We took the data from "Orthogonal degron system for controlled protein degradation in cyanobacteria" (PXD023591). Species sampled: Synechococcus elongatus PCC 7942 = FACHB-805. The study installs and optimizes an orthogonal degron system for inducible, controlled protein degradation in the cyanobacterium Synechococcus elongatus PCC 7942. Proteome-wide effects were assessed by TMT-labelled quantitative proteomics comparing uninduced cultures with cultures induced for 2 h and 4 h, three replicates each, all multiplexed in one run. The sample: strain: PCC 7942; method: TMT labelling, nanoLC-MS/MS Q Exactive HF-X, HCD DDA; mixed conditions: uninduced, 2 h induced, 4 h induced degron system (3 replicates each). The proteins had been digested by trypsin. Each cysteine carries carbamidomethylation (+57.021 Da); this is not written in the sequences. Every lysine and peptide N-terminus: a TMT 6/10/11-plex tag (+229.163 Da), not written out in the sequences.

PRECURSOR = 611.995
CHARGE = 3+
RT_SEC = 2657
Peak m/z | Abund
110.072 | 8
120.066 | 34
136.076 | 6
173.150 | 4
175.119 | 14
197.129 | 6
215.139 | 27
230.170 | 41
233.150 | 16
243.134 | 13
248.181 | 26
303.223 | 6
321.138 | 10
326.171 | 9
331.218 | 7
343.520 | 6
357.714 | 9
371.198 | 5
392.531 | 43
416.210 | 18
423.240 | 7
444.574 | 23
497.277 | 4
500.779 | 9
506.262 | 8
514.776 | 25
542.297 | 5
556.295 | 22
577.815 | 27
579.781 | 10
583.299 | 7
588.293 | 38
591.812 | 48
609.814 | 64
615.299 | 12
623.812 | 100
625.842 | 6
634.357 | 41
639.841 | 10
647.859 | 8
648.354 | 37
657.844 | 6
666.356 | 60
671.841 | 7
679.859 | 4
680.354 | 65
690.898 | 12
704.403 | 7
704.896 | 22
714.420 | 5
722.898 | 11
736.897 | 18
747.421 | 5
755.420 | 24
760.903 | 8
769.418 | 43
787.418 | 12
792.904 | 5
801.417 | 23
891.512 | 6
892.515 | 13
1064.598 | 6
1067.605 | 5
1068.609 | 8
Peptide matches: {"RRGDNAEM[+15.9949]AIIELT": "confident"}
PTMs: oxidation on M8
Molecular formula: C73[13C]4H133N22[15N]O26S
Bond coverage: 8 of 13
Species: Synechococcus elongatus
Observed mass: 1832.963 Da
Peak labels:
120.066 y1
215.139 y2-H2O
230.170 cleaved tag
233.150 y2
357.714 b4^2+
506.262 b7-NH3^2+
514.776 b7^2+
579.781 b8-NH3^2+
588.293 b8^2+
615.299 b9-NH3^2+
623.812 b9^2+
671.841 b10-NH3^2+
680.354 b10^2+
714.420 b4
736.897 b11^2+
792.904 b12-NH3^2+
801.417 b12^2+